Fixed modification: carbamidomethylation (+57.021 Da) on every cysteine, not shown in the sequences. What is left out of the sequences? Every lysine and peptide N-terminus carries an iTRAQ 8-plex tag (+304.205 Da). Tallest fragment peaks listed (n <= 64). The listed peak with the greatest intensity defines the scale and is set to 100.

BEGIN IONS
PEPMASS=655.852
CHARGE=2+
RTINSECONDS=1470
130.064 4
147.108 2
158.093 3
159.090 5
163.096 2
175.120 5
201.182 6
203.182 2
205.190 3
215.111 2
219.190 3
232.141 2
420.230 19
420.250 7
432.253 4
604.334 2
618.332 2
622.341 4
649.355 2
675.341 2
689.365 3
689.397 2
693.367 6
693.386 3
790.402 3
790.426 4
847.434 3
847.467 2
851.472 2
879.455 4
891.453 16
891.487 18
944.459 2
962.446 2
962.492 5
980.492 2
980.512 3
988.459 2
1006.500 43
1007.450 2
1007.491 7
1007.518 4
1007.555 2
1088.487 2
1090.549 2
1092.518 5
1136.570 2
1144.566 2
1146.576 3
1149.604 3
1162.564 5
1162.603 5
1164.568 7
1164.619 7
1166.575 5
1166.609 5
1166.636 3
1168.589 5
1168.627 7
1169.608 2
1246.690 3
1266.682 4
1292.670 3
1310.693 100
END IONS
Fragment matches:
175.12 y1
232.14 y2
432.25 y4
618.33 y5
689.37 y6
790.43 y7
891.45 y8
420.23 b1
622.34 b3
693.37 b4
879.46 b5
980.49 b6
1136.57 b8
158.09 y1-NH3
215.11 y2-NH3
604.33 b3-H2O
962.49 b6-H2O
1310.69 precursor
159.09 W immonium
Best hit: DTTAWTVGR
How sure: 0.99
Modified residues: only the fixed ones; Formula: C50[13C]7H91N16[15N]O18; Monoisotopic mass: 1309.6933 Da; Bonds covered: 8 of 8; From protein: Importin N-terminal domain-containing protein (KPNB1, A0ABI7XTL7); Location: 426-434; Organism: Felis catus; Measured neutral mass: 1309.689 Da; Order not shown by the fragments: none

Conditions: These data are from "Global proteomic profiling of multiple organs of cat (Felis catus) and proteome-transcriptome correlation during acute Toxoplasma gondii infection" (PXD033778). The specimen is from Felis catus. Conditions of this sample: time: 7 days post-infection. The protease used was trypsin. The spectra were recorded on TripleTOF 5600.